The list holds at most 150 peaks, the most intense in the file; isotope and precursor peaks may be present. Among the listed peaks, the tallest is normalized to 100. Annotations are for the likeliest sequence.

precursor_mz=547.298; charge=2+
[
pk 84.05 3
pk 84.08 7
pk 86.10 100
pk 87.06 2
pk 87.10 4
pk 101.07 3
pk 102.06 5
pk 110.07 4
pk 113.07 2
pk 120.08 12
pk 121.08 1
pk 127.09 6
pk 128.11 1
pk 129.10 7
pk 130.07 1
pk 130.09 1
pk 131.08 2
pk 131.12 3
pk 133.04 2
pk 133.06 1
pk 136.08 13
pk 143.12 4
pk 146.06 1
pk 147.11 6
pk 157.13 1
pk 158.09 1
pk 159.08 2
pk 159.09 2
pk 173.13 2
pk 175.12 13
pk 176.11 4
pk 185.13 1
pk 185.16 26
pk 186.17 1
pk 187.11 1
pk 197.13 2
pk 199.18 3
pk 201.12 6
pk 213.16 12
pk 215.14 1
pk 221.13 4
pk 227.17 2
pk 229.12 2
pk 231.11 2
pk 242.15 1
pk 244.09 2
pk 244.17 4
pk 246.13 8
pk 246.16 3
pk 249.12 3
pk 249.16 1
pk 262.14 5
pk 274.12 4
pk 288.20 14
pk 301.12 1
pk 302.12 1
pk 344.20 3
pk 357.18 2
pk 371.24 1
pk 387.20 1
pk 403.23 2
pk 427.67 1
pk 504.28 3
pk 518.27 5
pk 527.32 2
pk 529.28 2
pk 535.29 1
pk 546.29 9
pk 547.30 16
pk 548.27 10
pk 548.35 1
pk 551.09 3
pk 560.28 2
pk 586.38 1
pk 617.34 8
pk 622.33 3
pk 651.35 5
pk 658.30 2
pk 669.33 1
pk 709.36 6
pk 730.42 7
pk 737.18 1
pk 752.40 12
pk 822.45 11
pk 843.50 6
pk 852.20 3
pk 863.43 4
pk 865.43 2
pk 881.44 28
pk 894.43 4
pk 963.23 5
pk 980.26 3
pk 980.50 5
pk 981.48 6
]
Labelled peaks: 175.12 = y1, 288.20 = y2, 403.23 = y3, 504.28 = y4, 651.35 = y5, 752.40 = y6, 881.44 = y7, 980.50 = y8, 213.16 = b2, 158.09 = y1-NH3, 863.43 = y7-H2O, 185.16 = a2, 547.30 = precursor++, 201.12 = int VE-CO, 221.13 = int TF-CO, 229.12 = int VE, 231.11 = int TF-H2O, 249.12 = int TF, 84.05 = imm. E-H2O, 86.10 = imm. L/I, 102.06 = imm. E, 120.08 = imm. F, 87.10 = imm. L/I isotope, 121.08 = imm. F isotope, 186.17 = a2 isotope
Likeliest peptide: IVETFTDLR, secure, 99%
PTMs: none
Matched intensity: 55%
Precursor neutral mass: 1092.581 Da
Stretches of unproven order: none

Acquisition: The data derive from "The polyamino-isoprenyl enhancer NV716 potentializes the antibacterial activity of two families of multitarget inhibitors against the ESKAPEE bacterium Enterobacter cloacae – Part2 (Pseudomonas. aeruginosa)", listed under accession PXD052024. The sample under study is from Pseudomonas aeruginosa BWHPSA046. The protein sample was treated with trypsin for digestion. Instrument for these spectra: Q Exactive Plus. Where isotope peaks gave a fragment's charge, it was converted to its singly charged m/z.